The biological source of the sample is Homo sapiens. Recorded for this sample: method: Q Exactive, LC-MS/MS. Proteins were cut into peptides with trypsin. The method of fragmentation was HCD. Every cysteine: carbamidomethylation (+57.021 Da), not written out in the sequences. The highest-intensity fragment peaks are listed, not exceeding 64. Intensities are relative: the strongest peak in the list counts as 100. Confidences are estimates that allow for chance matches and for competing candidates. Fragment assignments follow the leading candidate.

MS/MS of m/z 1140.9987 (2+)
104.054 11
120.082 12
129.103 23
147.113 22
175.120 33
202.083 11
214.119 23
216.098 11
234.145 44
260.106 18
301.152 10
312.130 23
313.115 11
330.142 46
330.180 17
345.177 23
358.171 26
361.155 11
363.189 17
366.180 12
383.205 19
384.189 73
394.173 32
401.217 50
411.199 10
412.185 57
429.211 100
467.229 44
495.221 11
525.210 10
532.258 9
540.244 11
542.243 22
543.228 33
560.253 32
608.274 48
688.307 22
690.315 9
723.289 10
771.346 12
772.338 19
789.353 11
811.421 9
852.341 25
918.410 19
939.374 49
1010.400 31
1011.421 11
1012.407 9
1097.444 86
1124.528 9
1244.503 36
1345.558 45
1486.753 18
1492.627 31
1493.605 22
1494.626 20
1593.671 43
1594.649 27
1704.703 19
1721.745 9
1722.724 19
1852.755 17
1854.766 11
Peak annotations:
  104.05 immonium M
  120.08 immonium F
  129.10 y1-H2O
  147.11 y1
  202.08 SN internal
  214.12 NV internal
  216.10 b3
  234.15 y2
  260.11 MQ internal
  301.15 SNV internal
  312.13 b4-H2O
  313.12 b4-NH3
  330.14 b4
  345.18 y3-H2O
  358.17 GSNV internal
  361.16 MQT internal
  363.19 y3
  401.22 a5
  411.20 b5-H2O
  412.19 b5-NH3
  429.21 b5
  532.26 a6
  542.24 b6-H2O
  543.23 b6-NH3
  560.25 b6
  608.27 y5
  688.31 b7
  723.29 y6
  771.35 b8-H2O
  772.34 b8-NH3
  789.35 b8
  852.34 y7
  918.41 b9-H2O
  939.37 y8
  1010.40 y9
  1097.44 y10
  1244.50 y11
  1345.56 y12
  1492.63 y13
  1593.67 y14
  1704.70 y15-NH3
  1721.75 y15
  1852.76 y16
First choice: AGSNVMQTFTFSASEDNMESK [secure]
Modified residues: none | Elemental formula: C94H145N25O37S2 | Mass error: +6.7 ppm | Share of listed intensity explained: 74% | Protein match: S-methylmethionine--homocysteine S-methyltransferase BHMT2 (BHMT2, Q9H2M3) | Protein positions: 66-86 | Taxon: Homo sapiens | Precursor neutral mass: 2279.983 Da | Residues the ladder does not order: A1-S3, N17-M18